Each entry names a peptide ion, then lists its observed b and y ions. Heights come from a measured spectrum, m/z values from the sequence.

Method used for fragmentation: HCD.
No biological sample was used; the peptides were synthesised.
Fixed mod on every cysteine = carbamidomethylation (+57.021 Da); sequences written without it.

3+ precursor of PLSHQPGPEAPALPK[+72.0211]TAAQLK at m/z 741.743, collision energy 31
147.113 7 y1
211.144 5 b2
260.197 5 y2
282.150 1 b5 2+
298.176 9 b3
359.188 7 b7 2+
388.255 2 y3
407.714 2 b8 2+
416.250 1 y7 2+
435.235 5 b4
459.293 3 y4
464.777 64 y8 2+
472.235 18 b9 2+
507.754 32 b10 2+
521.319 11 y9 2+
530.330 4 y5
556.280 18 b11 2+
556.837 1 y10 2+
563.294 31 b5
591.799 17 b12 2+
605.364 8 y11 2+
631.377 13 y6
640.882 1 y12 2+
648.341 3 b13 2+
660.346 2 b6
717.368 12 b7
753.930 1 y14 2+
782.441 4 y15 2+
814.421 1 b8
830.967 2 y16 2+
831.493 12 y7
847.449 1 b16 2+
918.486 1 b18 2+
928.546 100 y8
943.463 7 b9
1014.500 30 b10
1041.630 8 y9
1112.667 4 y10
1182.590 10 b12
1209.720 13 y11
1280.757 1 y12
1295.674 8 b13
1409.800 1 y13

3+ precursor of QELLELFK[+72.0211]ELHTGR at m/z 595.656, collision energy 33
175.119 66 y1
232.140 23 y2
235.627 9 y4 2+
258.108 35 b2
292.169 14 y5 2+
333.188 53 y3
371.193 18 b3
456.749 37 y7 2+
470.247 69 y4
530.283 58 y8 2+
583.331 69 y5
586.825 37 y9 2+
651.346 23 y10 2+
707.888 13 y11 2+
712.374 100 y6
764.430 8 y12 2+
912.490 70 y7
1059.558 50 y8
1172.642 23 y9
1301.685 12 y10

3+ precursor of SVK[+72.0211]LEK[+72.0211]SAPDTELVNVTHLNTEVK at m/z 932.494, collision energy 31
147.113 18 y1
246.181 12 y2
352.203 8 y6 2+
375.224 6 y3
387.224 100 b3
494.271 3 b8 2+
500.308 16 b4
590.314 19 y5
629.350 4 b5
703.398 12 y6
748.409 3 y13 2+
798.933 12 y14 2+
829.467 3 b6
840.457 15 y7
904.973 26 y16 2+
916.499 5 b7
940.492 20 y17 2+
941.505 9 y8
978.512 4 b17 2+
984.008 24 y18 2+
987.536 3 b8
1040.573 7 y9
1084.066 16 y19 2+
1084.589 16 b9
1103.584 6 b19 2+
1148.587 46 y20 2+
1154.616 30 y10
1205.129 1 y21 2+
1253.685 3 y11
1300.663 1 b11
1366.769 1 y12
1542.790 3 b13
1596.859 1 y14
1755.901 1 b15
1808.939 4 y16
1967.008 2 y18

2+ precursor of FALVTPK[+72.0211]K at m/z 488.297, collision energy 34
147.113 11 y1
219.113 70 b2
332.197 15 b3
347.229 13 y2
444.282 100 y3
545.329 63 y4
644.398 29 y5
757.482 31 y6
828.519 14 y7

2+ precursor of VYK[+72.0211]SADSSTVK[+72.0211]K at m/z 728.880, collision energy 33
147.113 7 y1
263.139 12 b2
347.229 49 y2
446.297 10 y3
463.255 26 b3
547.345 8 y4
550.287 2 b4
597.814 11 y10 2+
634.377 8 y5
679.346 4 y11 2+
721.409 21 y6
823.383 1 b7
836.436 21 y7
907.473 36 y8
994.505 100 y9
1194.621 38 y10
1357.685 2 y11